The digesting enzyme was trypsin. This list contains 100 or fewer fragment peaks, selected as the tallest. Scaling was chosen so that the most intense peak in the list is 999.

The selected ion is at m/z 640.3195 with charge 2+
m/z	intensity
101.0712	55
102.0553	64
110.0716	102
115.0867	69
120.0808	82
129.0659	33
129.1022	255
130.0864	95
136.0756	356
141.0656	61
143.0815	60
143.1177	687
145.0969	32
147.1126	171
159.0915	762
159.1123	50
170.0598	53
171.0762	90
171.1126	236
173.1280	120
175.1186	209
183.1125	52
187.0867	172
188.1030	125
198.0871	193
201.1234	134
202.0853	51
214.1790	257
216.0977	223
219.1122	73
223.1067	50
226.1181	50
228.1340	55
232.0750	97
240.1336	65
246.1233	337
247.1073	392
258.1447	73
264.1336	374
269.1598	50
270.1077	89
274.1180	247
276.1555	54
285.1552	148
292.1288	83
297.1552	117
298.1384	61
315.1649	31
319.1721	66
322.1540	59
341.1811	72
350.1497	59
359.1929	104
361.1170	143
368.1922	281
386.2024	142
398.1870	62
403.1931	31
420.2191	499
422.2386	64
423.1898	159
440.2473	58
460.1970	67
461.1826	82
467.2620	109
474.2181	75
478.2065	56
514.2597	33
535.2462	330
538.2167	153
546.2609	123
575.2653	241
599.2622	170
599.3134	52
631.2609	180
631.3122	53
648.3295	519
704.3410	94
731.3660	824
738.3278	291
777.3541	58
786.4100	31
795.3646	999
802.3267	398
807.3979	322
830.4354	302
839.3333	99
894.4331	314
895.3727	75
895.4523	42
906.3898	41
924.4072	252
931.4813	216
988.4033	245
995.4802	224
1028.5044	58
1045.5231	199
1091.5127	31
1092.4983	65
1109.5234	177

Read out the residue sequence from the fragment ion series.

The precursor ion at m/z 640.3195 carries charge 2+, so its neutral mass is 1278.624 Da.

With water plus a proton (19.018) as the starting point, the y ladder from the C-terminus reads:
y1 175.1186: +156.1008 = R
y3 319.1721: +144.0535 = possibly G + S (order not shown)
y4 420.2191: +101.0470 = T
y5 535.2462: +115.0271 = D
y6 648.3295: +113.0833 = L/I
y7 795.3646: +147.0351 = M(+15.99)
y8 894.4331: +99.0685 = V
y9 995.4802: +101.0471 = T
y10 1109.5234: +114.0432 = N
From the last y ion up to MH+: 170.11 = possibly A + V, or G + L/I (order not shown)

b ladder, starting at 1.007 for a proton, read from the N-terminus:
b2 171.1126: +170.1053 = possibly A + V, or G + L/I (order not shown)
b3 285.1552: +114.0426 = N
b4 386.2024: +101.0472 = T

That gives [170.1053]NTVM[Oxidation]LDT[144.0535]R; these steps do not settle the rest. I and L are not distinguished.

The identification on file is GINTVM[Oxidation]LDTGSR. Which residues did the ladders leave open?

- GI: calculated 170.106, observed 170.1053
- GS: calculated 144.053, observed 144.0535
Calculated mass 1278.624 Da; observed 1278.624 Da.

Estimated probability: 0.99
Annotated peaks: a2 = 143.1177, b2 = 171.1126, y1 = 175.1186, b3 = 285.1552, internal NTV-H2O = 297.1552, internal NTV = 315.1649, y3 = 319.1721, b4-H2O = 368.1922, b4 = 386.2024, y7++ = 398.1870, y4-NH3 = 403.1931, y4 = 420.2191, b5-H2O = 467.2620, y5 = 535.2462, y10-H2O++ = 546.2609, prec-H2O++ = 631.3122, y6 = 648.3295, y7-CH4SO = 731.3660, y7-H2O = 777.3541, y7 = 795.3646, y8-CH4SO = 830.4354, y8 = 894.4331, y9-CH4SO = 931.4813, y9 = 995.4802, y10-CH4SO = 1045.5231, y10-H2O = 1091.5127, y10-NH3 = 1092.4983, y10 = 1109.5234